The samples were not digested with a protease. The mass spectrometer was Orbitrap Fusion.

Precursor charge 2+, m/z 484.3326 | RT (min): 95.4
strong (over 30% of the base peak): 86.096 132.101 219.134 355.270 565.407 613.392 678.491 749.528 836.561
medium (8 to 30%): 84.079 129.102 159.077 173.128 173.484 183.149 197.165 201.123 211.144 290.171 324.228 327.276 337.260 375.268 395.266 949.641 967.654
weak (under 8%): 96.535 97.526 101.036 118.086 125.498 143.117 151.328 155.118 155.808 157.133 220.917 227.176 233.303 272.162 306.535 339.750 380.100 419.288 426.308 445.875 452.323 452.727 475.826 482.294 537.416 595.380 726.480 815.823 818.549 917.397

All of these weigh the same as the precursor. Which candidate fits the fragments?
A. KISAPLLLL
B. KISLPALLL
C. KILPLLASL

Answer C: KILPLLASL.

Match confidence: 99%
Ion assignments:
| m/z | ion |
|---|---|
| 132.101 | y1 |
| 219.134 | y2 |
| 290.171 | y3 |
| 613.392 | y6 |
| 726.480 | y7 |
| 355.270 | b3 |
| 452.323 | b4 |
| 565.407 | b5 |
| 678.491 | b6 |
| 339.750 | b6^2+ |
| 749.528 | b7 |
| 375.268 | b7^2+ |
| 836.561 | b8 |
| 201.123 | y2-18 |
| 272.162 | y3-18 |
| 595.380 | y6-18 |
| 337.260 | b3-18 |
| 818.549 | b8-18 |
| 327.276 | a3 |
| 537.416 | a5 |
| 967.654 | p |
| 159.077 | int. AS |
| 183.149 | int. LP-28 |
| 211.144 | int. LP |
| 227.176 | int. IL |
| 324.228 | int. ILP |
| 395.266 | int. PLLA |
| 482.294 | int. PLLAS |
| 86.096 | immonium L/I |